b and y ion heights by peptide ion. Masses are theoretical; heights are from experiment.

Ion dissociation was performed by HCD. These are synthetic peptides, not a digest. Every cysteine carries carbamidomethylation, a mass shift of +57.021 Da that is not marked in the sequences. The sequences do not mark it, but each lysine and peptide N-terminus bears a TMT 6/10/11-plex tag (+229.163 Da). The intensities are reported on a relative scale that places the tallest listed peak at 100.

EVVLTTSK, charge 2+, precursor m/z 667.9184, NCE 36
376.2757 100 y(1)
557.3496 57 b(3)
359.2128 55 b(1)
458.2812 53 b(2)
778.4872 49 y(5)
665.4031 45 y(4)
670.4337 35 b(4)
877.5556 35 y(6)
564.3555 26 y(3)
976.6240 25 y(7)
463.3078 19 y(2)
771.4814 17 b(5)
872.5291 5 b(6)

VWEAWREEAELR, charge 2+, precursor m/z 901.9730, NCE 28
902.4690 100 y(7)
288.2030 17 y(2)
175.1190 8 y(1)
1515.7429 8 b(10)
329.2386 6 b(1)
644.3605 5 b(3)
488.2827 4 y(4)
1628.8270 4 b(11)
715.3976 3 b(4)
758.3751 3 b(10)(2+)
1159.5854 3 y(9)
1315.6632 3 b(8)
515.3179 2 b(2)
580.2964 2 y(9)(2+)
617.3253 2 y(5)
814.9172 2 b(11)(2+)
737.8573 1 y(11)(2+)
1186.6206 1 b(7)
1474.7074 1 y(11)

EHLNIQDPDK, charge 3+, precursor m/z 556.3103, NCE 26
588.3555 100 y(3)
540.2878 86 b(7)(2+)
362.2030 60 b(4)(2+)
703.3824 50 y(4)
482.7743 33 b(6)(2+)
418.7450 28 b(5)(2+)
294.6814 27 y(3)(2+)
831.4410 22 y(5)
723.3987 18 b(4)
836.4828 17 b(5)
1079.5682 17 b(7)
609.3558 14 b(3)
376.2757 11 y(1)
496.2717 10 b(2)
491.3027 9 y(2)
964.5413 6 b(6)
352.1948 5 y(4)(2+)
944.5250 5 y(6)
305.1815 3 b(3)(2+)
416.2241 3 y(5)(2+)
472.7661 3 y(6)(2+)
588.8141 1 b(8)(2+)

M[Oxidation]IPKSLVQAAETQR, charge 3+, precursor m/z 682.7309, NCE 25
821.9838 100 b(11)(2+)
778.9515 70 y(12)(2+)
622.3961 49 b(7)(2+)
404.2252 46 y(3)
686.4254 36 b(8)(2+)
175.1190 32 y(1)
572.8619 30 b(6)(2+)
803.4006 30 y(7)
835.4935 28 y(13)(2+)
757.4625 27 b(10)(2+)
721.9439 25 b(9)(2+)
902.4690 23 y(8)
936.5369 23 b(13)(2+)
490.2897 22 b(2)
377.2056 18 b(1)
675.3420 16 y(6)
872.5076 16 b(12)(2+)
1102.5851 13 y(10)
472.8038 11 b(4)(2+)
604.3049 11 y(5)
516.3198 9 b(5)(2+)
303.1775 6 y(2)

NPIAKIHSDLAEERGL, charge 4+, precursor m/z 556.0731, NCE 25
478.9538 100 b(9)(3+)
548.3682 89 b(6)(2+)
516.6485 53 b(10)(3+)
411.6008 50 b(7)(3+)
540.3276 42 b(11)(3+)
674.3468 42 y(6)
440.6115 38 b(8)(3+)
787.4308 28 y(7)
491.8261 27 b(5)(2+)
989.4898 27 y(9)
583.3417 26 b(12)(3+)
616.8976 26 b(7)(2+)
603.3097 23 y(5)
474.2671 21 y(4)
563.7780 21 y(10)(2+)
532.9684 19 y(12)(3+)
902.4578 19 y(8)
626.6931 12 y(15)(3+)
697.3968 7 b(15)(3+)
717.9271 7 b(9)(2+)
344.2131 6 b(1)
626.3560 5 b(13)(3+)
798.9490 5 y(12)(2+)
834.4675 5 y(13)(2+)
132.1019 4 y(1)
394.2191 3 y(7)(2+)

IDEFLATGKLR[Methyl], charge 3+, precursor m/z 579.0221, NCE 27
639.3926 100 y(9)(2+)
458.2812 87 b(2)
189.1346 81 y(1)
773.9659 60 b(10)(2+)
574.8713 59 y(8)(2+)
343.2543 47 b(1)
696.9061 46 y(10)(2+)
734.3922 35 b(4)
587.3238 31 b(3)
717.4238 22 b(9)(2+)
501.3371 20 y(7)(2+)
444.7950 15 y(6)(2+)
358.7527 14 y(4)(2+)
817.5457 12 y(5)
847.4763 12 b(5)
409.2765 11 y(5)(2+)
918.5134 11 b(6)
888.5828 6 y(6)
302.2187 5 y(2)
716.4980 5 y(4)

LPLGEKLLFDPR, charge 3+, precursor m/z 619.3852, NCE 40
272.1717 100 y(2)
175.1190 29 y(1)
343.2543 24 b(1)
792.9919 15 b(10)(2+)
757.4506 6 y(11)(2+)
548.8602 5 b(6)(2+)
605.4022 5 b(7)(2+)
661.9442 4 b(8)(2+)
553.3911 2 b(3)
735.4785 2 b(9)(2+)
739.4551 2 b(5)
440.3070 1 b(2)
610.4125 1 b(4)

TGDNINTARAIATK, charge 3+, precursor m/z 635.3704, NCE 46
617.3092 100 b(4)
503.2663 89 b(3)
548.3605 69 y(3)
376.2757 55 y(1)
477.3234 47 y(2)
730.3933 32 b(5)
732.4817 25 y(5)
661.4446 24 y(4)
701.4224 23 y(11)(2+)
331.2179 22 b(1)
844.4362 19 b(6)
586.8147 12 b(9)(2+)
388.2393 11 b(2)
480.3136 7 y(7)(2+)
945.4839 6 b(7)
1016.5210 6 b(8)
787.4466 5 y(13)(2+)
622.3333 4 b(10)(2+)
644.4009 4 y(10)(2+)
678.8753 4 b(11)(2+)
444.7950 3 y(6)(2+)
530.8375 2 y(8)(2+)
587.8589 2 y(9)(2+)
764.9177 2 b(13)(2+)

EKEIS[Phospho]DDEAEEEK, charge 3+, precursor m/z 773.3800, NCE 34
423.2603 100 b(3)(2+)
376.2757 91 y(1)
634.3609 83 y(3)
505.3183 74 y(2)
763.4035 70 y(4)
834.4406 66 y(5)
479.8023 57 b(4)(2+)
963.4832 47 y(6)
1078.5101 47 y(7)
678.3284 33 b(7)(2+)
620.8149 29 b(6)(2+)
359.2128 24 b(1)
778.3683 16 b(9)(2+)
358.7390 14 b(2)(2+)
842.8896 14 b(10)(2+)
1193.5371 10 y(8)

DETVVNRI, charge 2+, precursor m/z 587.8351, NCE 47
575.2874 100 b(3)
674.3558 59 b(4)
474.2397 41 b(2)
345.1971 39 b(1)
773.4243 13 b(5)
830.4730 12 y(7)
701.4304 8 y(6)
288.2030 7 y(2)
402.2459 5 y(3)
501.3144 5 y(4)
522.2878 3 b(7)(2+)
600.3828 3 y(5)
132.1019 2 y(1)

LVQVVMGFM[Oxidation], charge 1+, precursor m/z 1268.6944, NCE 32
768.5181 100 b(5)
669.4497 94 b(4)
570.3813 81 b(3)
899.5586 47 b(6)
956.5800 38 b(7)
442.3227 31 b(2)
343.2543 21 b(1)
1103.6484 20 b(8)
501.1836 4 y(4)
166.0532 2 y(1)
313.1216 2 y(2)
370.1431 2 y(3)
600.2520 2 y(5)

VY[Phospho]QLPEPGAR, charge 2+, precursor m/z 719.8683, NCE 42
400.2303 100 y(4)
700.3268 41 b(3)
175.1190 37 y(1)
329.2386 26 b(1)
626.3256 25 y(6)
813.4109 23 b(4)
572.2683 17 b(2)
1039.5062 9 b(6)
739.4097 5 y(7)
1110.4979 5 y(9)
246.1561 4 y(2)
867.4683 4 y(8)
303.1775 3 y(3)
910.4637 2 b(5)

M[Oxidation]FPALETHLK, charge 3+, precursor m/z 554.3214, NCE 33
489.3598 100 y(2)
376.2757 77 y(1)
313.7130 68 y(3)(2+)
364.2368 53 y(4)(2+)
626.4187 32 y(3)
692.3639 24 b(4)
934.4905 16 b(6)
586.8022 15 b(8)(2+)
727.4664 14 y(4)
1035.5382 14 b(7)
805.4479 13 b(5)
428.7581 9 y(5)(2+)
569.3451 8 y(8)(2+)
643.3442 7 b(9)(2+)
485.3002 6 y(6)(2+)
856.5090 6 y(5)
377.2056 5 b(1)
642.8793 4 y(9)(2+)
520.8187 1 y(7)(2+)
969.5930 1 y(6)